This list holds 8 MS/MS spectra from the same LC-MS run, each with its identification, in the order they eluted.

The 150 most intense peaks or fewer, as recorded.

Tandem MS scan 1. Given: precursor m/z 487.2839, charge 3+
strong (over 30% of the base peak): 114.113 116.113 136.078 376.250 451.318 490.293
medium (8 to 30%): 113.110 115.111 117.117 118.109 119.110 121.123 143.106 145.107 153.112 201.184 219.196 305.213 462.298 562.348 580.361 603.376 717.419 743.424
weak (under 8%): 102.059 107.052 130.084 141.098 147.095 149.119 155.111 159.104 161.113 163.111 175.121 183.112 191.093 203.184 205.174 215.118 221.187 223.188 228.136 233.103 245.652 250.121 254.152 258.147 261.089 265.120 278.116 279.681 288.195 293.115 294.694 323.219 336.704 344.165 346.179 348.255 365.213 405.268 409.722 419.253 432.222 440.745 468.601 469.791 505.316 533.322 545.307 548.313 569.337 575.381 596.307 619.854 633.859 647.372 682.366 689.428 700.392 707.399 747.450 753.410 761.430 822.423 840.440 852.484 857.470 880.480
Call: (+304.21)-ANINYEK(+304.21) [very strong]
Precursor error: +0.5 ppm | Order not fixed by the main ion series: none
Marked peaks:
451.318,y1
580.361,y2
743.424,y3
857.470,y4
376.250,b1
490.293,b2
603.376,b3
717.419,b4
880.480,b5
562.348,y2-H2O
840.440,y4-NH3
700.392,b4-NH3
348.255,a1
462.298,a2
575.381,a3
689.428,a4
852.484,a5
228.136,internal NI
265.120,internal YE-CO
278.116,internal NY
293.115,internal YE
136.078,Imm-Y
305.213,whole tag
113.110,reporter ion
114.113,reporter ion
115.111,reporter ion
116.113,reporter ion
117.117,reporter ion
118.109,reporter ion
119.110,reporter ion

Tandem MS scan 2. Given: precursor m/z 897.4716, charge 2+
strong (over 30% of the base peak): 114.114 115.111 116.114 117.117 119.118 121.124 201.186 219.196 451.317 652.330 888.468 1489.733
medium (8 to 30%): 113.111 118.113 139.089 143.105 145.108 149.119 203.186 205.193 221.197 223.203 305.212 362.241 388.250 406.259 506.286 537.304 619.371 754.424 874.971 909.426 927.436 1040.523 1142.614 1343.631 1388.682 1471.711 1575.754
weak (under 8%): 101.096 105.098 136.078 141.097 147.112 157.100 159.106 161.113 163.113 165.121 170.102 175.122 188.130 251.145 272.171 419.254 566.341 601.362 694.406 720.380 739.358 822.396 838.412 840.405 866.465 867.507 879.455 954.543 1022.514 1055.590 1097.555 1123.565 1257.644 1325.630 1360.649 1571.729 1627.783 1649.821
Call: (+304.21)-TMDSTSLTSDK(+304.21) [very strong]
Precursor error: -2.9 ppm | Order not fixed by the main ion series: T8-S9
Marked peaks:
451.317,y1
566.341,y2
754.424,y4
867.507,y5
954.543,y6
1055.590,y7
1142.614,y8
1257.644,y9
1388.682,y10
406.259,b1
537.304,b2
652.330,b3
739.358,b4
840.405,b5
927.436,b6
1040.523,b7
1343.631,b10
822.396,b5-H2O
909.426,b6-H2O
1022.514,b7-H2O
1123.565,b8-H2O
1325.630,b10-H2O
888.468,precursor-H2O++
305.212,whole tag
113.111,reporter ion
114.114,reporter ion
115.111,reporter ion
116.114,reporter ion
117.117,reporter ion
118.113,reporter ion
119.118,reporter ion

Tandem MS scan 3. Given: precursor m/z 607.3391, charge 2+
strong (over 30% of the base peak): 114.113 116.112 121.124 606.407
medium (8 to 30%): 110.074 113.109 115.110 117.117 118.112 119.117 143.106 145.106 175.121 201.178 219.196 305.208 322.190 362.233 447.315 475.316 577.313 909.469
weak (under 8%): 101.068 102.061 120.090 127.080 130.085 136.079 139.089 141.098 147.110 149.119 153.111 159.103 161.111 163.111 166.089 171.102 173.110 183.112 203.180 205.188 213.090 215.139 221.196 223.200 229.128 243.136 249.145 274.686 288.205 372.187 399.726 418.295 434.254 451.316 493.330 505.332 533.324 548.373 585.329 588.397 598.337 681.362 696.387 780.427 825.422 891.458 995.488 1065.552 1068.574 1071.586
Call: (+304.21)-EVYETLR [strong]
Precursor error: -1.7 ppm | Order not fixed by the main ion series: none
Marked peaks:
175.121,y1
288.205,y2
681.362,y5
780.427,y6
434.254,b1
533.324,b2
696.387,b3
825.422,b4
505.332,a2
598.337,precursor-H2O++
136.079,Imm-Y
113.109,reporter ion
114.113,reporter ion
115.110,reporter ion
116.112,reporter ion
117.117,reporter ion
118.112,reporter ion
119.117,reporter ion

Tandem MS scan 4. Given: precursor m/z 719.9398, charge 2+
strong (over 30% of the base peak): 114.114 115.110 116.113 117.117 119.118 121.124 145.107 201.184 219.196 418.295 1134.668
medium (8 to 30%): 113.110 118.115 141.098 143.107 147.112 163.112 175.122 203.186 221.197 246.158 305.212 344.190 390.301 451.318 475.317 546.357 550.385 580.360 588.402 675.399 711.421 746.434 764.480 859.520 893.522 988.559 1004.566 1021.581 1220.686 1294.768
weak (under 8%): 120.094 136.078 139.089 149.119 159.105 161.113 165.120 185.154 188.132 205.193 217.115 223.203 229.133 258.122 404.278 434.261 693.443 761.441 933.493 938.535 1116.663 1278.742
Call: (+304.21)-LQEAIEK(+304.21) [strong]
Precursor error: -0.1 ppm | Order not fixed by the main ion series: none
Marked peaks:
451.318,y1
580.360,y2
693.443,y3
764.480,y4
893.522,y5
1021.581,y6
418.295,b1
546.357,b2
675.399,b3
746.434,b4
859.520,b5
988.559,b6
390.301,a1
711.421,precursor-NH3++
305.212,whole tag
113.110,reporter ion
114.114,reporter ion
115.110,reporter ion
116.113,reporter ion
117.117,reporter ion
118.115,reporter ion
119.118,reporter ion

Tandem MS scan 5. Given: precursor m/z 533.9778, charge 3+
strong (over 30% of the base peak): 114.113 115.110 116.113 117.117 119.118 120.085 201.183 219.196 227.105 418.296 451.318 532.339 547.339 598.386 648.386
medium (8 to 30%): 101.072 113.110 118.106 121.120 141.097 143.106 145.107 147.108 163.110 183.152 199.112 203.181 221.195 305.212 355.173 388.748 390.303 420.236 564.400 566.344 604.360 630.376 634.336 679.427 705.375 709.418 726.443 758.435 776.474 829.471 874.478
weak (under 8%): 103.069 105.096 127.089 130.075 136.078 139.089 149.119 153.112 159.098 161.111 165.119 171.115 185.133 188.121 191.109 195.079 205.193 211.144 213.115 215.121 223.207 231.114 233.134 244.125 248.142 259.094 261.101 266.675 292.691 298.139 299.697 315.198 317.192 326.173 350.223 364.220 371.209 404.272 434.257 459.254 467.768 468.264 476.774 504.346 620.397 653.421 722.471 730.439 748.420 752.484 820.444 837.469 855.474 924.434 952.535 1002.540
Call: (+304.21)-IETPEQFK(+304.21) [very strong]
Precursor error: -0.8 ppm | Order not fixed by the main ion series: P4-E5
Marked peaks:
451.318,y1
598.386,y2
299.697,y2++
726.443,y3
952.535,y5
476.774,y5++
418.296,b1
547.339,b2
648.386,b3
874.478,b5
1002.540,b6
709.418,y3-NH3
837.469,y4-H2O
467.768,y5-H2O++
468.264,y5-NH3++
630.376,b3-H2O
390.303,a1
620.397,a3
101.072,Imm-Q
305.212,whole tag
113.110,reporter ion
114.113,reporter ion
115.110,reporter ion
116.113,reporter ion
117.117,reporter ion
118.106,reporter ion
119.118,reporter ion
121.120,reporter ion

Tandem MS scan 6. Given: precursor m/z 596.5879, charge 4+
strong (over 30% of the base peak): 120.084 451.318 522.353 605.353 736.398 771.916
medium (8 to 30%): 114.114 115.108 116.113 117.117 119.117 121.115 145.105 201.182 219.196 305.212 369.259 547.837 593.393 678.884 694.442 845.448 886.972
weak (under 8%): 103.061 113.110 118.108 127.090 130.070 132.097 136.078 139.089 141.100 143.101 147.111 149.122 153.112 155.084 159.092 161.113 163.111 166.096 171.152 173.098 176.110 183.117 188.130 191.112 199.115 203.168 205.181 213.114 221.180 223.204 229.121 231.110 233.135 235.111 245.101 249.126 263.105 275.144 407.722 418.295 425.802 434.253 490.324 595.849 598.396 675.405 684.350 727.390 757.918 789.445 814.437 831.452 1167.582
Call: (+304.21)-K(+304.21)LEDDFDAFTAAK(+304.21) [very strong]
Precursor error: +1.1 ppm | Protein match: UspA domain-containing protein (LLUT_LOCUS29963, A0AAV1Y708) | Residues: 119-131 | Order not fixed by the main ion series: none
Marked peaks:
451.318,y1
522.353,y2
593.393,y3
694.442,y4
369.259,b1++
425.802,b2++
490.324,b3++
547.837,b4++
605.353,b5++
678.884,b6++
736.398,b7++
771.916,b8++
845.448,b9++
727.390,b7-H2O++
886.972,b10-H2O++
249.126,internal FT
263.105,internal DF
305.212,whole tag
113.110,reporter ion
114.114,reporter ion
115.108,reporter ion
116.113,reporter ion
117.117,reporter ion
118.108,reporter ion
119.117,reporter ion
121.115,reporter ion

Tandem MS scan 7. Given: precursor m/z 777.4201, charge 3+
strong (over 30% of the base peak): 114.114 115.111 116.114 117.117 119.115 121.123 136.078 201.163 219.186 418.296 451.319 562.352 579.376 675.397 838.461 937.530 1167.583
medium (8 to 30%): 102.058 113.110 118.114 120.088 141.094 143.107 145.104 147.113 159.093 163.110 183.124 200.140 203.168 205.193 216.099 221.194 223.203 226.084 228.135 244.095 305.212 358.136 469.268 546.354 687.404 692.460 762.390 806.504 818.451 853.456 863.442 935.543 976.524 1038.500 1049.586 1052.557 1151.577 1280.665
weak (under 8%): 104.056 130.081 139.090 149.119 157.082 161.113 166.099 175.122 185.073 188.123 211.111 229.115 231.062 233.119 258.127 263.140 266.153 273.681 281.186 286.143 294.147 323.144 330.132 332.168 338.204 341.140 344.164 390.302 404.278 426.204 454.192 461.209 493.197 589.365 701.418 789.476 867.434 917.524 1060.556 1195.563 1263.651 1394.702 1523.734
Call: (+304.21)-LQEYVDDINENIQK(+304.21) picked at isotope +1 [strong]
Order not fixed by the main ion series: none
Marked peaks:
451.319,y1
579.376,y2
692.460,y3
806.504,y4
935.543,y5
1049.586,y6
418.296,b1
546.354,b2
675.397,b3
838.461,b4
937.530,b5
1052.557,b6
1167.583,b7
1280.665,b8
1394.702,b9
562.352,y2-NH3
789.476,y4-NH3
1263.651,b8-NH3
390.302,a1
200.140,internal IN-CO
228.135,internal IN
231.062,internal DD
263.140,internal YV
330.132,internal VDD
358.136,internal NEN
305.212,whole tag
113.110,reporter ion
114.114,reporter ion
115.111,reporter ion
116.114,reporter ion
117.117,reporter ion
118.114,reporter ion
119.115,reporter ion

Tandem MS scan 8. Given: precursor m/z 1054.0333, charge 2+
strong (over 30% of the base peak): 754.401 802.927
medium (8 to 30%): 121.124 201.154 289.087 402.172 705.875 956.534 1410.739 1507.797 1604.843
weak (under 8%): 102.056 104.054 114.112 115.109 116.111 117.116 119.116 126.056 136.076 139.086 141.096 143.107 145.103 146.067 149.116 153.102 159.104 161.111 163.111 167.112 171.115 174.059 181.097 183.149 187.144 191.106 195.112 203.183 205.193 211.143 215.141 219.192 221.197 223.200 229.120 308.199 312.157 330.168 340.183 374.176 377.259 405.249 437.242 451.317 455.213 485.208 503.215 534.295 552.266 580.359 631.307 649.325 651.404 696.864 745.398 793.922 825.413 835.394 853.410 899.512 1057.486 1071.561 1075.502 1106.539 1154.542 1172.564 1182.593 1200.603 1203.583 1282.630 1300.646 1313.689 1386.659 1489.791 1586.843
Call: (+42.01)-MDLTPPPIEDGFTAEK(+304.21) [very strong]
Precursor error: +1.1 ppm | Order not fixed by the main ion series: F12-T13
Marked peaks:
451.317,y1
580.359,y2
651.404,y3
899.512,y5
956.534,y6
1071.561,y7
1200.603,y8
1313.689,y9
1410.739,y10
705.875,y10++
1507.797,y11
754.401,y11++
1604.843,y12
802.927,y12++
174.059,b1
289.087,b2
402.172,b3
503.215,b4
1182.593,y8-H2O
696.864,y10-H2O++
1489.791,y11-H2O
745.398,y11-H2O++
1586.843,y12-H2O
793.922,y12-H2O++
485.208,b4-H2O
374.176,a3
183.149,internal PI-CO
195.112,internal PP
211.143,internal PI
229.120,internal DL
308.199,internal PPI
312.157,internal DLT-H2O
330.168,internal DLT
405.249,internal PPPI
437.242,internal PPIE
455.213,internal PIED
534.295,internal PPPIE
552.266,internal PPIED
102.056,Imm-E
104.054,Imm-M
114.112,reporter ion
115.109,reporter ion
116.111,reporter ion
117.116,reporter ion
119.116,reporter ion

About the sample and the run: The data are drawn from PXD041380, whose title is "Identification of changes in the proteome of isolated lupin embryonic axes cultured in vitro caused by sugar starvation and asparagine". Species listed for the study: Lupinus albus and Lupinus mutabilis. The study asks how sugar starvation and asparagine feeding change the proteome of lupin embryonic axes, with a focus on lipid breakdown, peroxisomes and autophagy. Embryonic axes of white lupin and Andean lupin were isolated from imbibed seeds and cultured for 96 h in the dark on Heller medium with or without 60 mM sucrose, each with or without 35 mM asparagine. Proteins were compared by multiplexed iTRAQ labelling in three independent experiments. Experimental condition: material: embryonic axes; time: 96 h in vitro culture; medium: Heller medium. Proteins were proteolysed with trypsin. What were the spectra measured on? Q Exactive.